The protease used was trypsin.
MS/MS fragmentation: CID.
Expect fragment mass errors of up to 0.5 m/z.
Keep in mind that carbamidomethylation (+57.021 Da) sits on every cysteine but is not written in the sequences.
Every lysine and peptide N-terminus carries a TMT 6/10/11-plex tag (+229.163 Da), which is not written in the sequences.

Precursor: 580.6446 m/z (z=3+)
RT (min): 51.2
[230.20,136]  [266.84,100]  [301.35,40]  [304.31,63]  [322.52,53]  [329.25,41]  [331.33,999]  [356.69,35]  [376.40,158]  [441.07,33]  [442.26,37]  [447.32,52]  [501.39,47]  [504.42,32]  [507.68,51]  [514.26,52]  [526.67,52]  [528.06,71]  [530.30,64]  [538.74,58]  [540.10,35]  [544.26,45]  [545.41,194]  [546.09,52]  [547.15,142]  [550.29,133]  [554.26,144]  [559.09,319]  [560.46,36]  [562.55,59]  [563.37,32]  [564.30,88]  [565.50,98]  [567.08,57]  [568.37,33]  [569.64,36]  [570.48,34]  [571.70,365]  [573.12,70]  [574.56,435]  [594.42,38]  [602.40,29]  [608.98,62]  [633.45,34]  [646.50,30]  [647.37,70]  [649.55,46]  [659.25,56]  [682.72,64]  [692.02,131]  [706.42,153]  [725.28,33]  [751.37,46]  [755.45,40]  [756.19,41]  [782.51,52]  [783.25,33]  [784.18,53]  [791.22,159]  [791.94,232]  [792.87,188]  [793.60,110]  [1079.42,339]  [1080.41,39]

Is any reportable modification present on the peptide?
No modifications to list.

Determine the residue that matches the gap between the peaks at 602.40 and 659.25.
Difference 56.85, in line with glycine (G) (residue mass 57.02).

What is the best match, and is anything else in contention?
VLCGMSSDERK
Confidence in the match: near certain, 99%
Other contenders: none close

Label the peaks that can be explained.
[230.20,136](unknown)  [266.84,100](y2²⁺)  [301.35,40](unknown)  [304.31,63](unknown)  [322.52,53](unknown)  [329.25,41](b1)  [331.33,999](y3²⁺)  [356.69,35](unknown)  [376.40,158](y1)  [441.07,33](unknown)  [442.26,37](b2)  [447.32,52](unknown)  [501.39,47](unknown)  [504.42,32](unknown)  [507.68,51](unknown)  [514.26,52](unknown)  [526.67,52](unknown)  [528.06,71](unknown)  [530.30,64](unknown)  [538.74,58](unknown)  [540.10,35](unknown)  [544.26,45](unknown)  [545.41,194](unknown)  [546.09,52](unknown)  [547.15,142](unknown)  [550.29,133](unknown)  [554.26,144](unknown)  [559.09,319](unknown)  [560.46,36](unknown)  [562.55,59](unknown)  [563.37,32](unknown)  [564.30,88](unknown)  [565.50,98](unknown)  [567.08,57](unknown)  [568.37,33](unknown)  [569.64,36](unknown)  [570.48,34](unknown)  [571.70,365](unknown)  [573.12,70](unknown)  [574.56,435](unknown)  [594.42,38](unknown)  [602.40,29](b3)  [608.98,62](unknown)  [633.45,34](unknown)  [646.50,30](unknown)  [647.37,70](unknown)  [649.55,46](unknown)  [659.25,56](b4)  [682.72,64](unknown)  [692.02,131](unknown)  [706.42,153](y10²⁺)  [725.28,33](unknown)  [751.37,46](unknown)  [755.45,40](unknown)  [756.19,41](unknown)  [782.51,52](unknown)  [783.25,33](unknown)  [784.18,53](unknown)  [791.22,159](unknown)  [791.94,232](unknown)  [792.87,188](unknown)  [793.60,110](unknown)  [1079.42,339](b8)  [1080.41,39](b8 isotope)

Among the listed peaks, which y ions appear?
y1, y2, y3 and y10.

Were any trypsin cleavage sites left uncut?
1 found, after R10.

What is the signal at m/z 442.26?
The identity of the m/z 442.26 peak is b2: the first 2 residues (VL), charge 1+.

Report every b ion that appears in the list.
b1, b2, b3, b4 and b8.